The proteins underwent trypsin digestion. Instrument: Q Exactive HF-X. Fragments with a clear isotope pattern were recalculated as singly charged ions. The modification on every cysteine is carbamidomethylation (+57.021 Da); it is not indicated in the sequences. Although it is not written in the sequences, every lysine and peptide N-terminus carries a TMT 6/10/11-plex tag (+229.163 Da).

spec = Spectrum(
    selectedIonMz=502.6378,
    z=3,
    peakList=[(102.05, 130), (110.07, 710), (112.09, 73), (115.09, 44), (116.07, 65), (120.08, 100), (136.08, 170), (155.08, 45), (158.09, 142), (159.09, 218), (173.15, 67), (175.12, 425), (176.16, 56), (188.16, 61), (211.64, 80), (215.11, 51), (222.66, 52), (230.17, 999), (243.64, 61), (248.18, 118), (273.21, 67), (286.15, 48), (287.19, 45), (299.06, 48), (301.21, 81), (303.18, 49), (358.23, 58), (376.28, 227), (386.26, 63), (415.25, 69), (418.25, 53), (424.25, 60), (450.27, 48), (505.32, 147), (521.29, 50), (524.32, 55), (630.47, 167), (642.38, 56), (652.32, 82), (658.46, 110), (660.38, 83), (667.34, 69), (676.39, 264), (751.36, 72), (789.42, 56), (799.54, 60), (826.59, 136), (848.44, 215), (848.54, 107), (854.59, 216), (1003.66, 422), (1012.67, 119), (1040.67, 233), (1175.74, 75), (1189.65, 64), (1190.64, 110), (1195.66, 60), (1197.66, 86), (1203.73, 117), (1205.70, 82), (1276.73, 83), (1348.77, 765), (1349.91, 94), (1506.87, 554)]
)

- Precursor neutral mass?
  Taking the proton mass 1.00728 off the m/z and then multiplying by 3 gives 1504.892 Da.

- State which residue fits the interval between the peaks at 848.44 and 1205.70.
  The separation is 357.26, consistent with lysine (K) with a TMT 6/10/11-plex tag at residue mass 357.26.

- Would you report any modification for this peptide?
  No.

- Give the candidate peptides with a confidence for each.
  1. AKPVWYAGR: 0.99

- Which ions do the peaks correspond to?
  112.09 immonium R-NH3
136.08 immonium Y
158.09 y1-NH3
159.09 immonium W
175.12 y1
215.11 y2-NH3
230.17 whole tag
273.21 a1
286.15 y3-NH3
301.21 b1
303.18 y3
630.47 a2
652.32 y5
658.46 b2
826.59 a4
848.44 y7
854.59 b4
1012.67 a5
1040.67 b5
1175.74 a6
1203.73 b6
1205.70 y8